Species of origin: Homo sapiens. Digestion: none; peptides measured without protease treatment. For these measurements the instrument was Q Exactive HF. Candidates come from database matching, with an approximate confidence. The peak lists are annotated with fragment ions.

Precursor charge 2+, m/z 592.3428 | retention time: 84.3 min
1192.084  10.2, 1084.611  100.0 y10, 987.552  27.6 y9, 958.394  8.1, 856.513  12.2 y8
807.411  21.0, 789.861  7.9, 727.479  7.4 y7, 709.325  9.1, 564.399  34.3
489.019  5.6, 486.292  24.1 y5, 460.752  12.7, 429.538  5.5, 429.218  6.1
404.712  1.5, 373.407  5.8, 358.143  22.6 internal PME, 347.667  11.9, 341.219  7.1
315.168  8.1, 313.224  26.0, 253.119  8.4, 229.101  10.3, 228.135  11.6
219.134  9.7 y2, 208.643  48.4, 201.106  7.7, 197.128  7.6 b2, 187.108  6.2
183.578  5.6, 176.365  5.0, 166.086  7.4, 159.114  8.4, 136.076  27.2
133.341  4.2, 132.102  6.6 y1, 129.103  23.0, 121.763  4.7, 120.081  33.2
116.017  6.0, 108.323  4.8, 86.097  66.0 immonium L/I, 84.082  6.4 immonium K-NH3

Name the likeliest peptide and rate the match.
* VPMEIKPGISL - 99%

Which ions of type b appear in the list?
b2.

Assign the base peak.
At m/z 1084.611 the ion is y10, which denotes the last 10 residues (PMEIKPGISL), charge 1+.

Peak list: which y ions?
y1, y2, y5, y7, y8, y9 and y10.